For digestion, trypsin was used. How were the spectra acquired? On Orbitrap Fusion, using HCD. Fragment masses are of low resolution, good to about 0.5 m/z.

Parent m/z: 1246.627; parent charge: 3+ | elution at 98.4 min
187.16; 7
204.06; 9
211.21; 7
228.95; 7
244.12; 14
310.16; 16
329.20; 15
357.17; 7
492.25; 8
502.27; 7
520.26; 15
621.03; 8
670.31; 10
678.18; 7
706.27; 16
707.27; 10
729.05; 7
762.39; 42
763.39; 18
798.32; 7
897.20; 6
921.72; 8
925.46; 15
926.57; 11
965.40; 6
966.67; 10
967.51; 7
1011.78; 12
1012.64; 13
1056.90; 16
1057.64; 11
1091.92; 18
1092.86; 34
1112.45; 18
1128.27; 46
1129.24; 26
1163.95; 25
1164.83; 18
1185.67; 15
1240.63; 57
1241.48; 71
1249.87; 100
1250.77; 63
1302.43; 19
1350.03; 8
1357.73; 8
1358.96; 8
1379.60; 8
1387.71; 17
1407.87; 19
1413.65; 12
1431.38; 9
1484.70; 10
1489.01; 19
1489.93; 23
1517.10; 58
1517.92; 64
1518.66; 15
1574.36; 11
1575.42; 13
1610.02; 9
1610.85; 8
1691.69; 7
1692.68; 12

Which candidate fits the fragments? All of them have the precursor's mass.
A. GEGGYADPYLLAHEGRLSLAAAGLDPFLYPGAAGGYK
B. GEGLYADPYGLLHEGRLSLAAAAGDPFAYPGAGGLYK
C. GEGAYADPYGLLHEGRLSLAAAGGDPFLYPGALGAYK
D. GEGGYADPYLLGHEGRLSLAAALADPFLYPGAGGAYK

Final answer: B, GEGLYADPYGLLHEGRLSLAAAAGDPFAYPGAGGLYK. Count the b and y ions that match: 10 for A, 27 for B, 10 for C and 10 for D.

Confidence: 99%
What each peak is: 310.16 is y2 | 762.39 is y8 | 925.46 is y9 | 1240.63 is y12 | 621.03 is y12^2+ | 1112.45 is y23^2+ | 1517.10 is y30^2+ | 1011.78 is y30^3+ | 1574.36 is y31^2+ | 1610.02 is y32^2+ | 1691.69 is y33^2+ | 187.16 is b2 | 244.12 is b3 | 357.17 is b4 | 520.26 is b5 | 706.27 is b7 | 921.72 is b17^2+ | 965.40 is b18^2+ | 1056.90 is b20^2+ | 1092.86 is b21^2+ | 729.05 is b21^3+ | 1128.27 is b22^2+ | 1163.95 is b23^2+ | 1249.87 is b25^2+ | 1489.01 is b29^2+ | 502.27 is b5-H2O | 1012.64 is b19-H2O^2+ | 329.20 is a4 | 492.25 is a5 | 763.39 is y8 M+1 | 926.57 is y9 M+1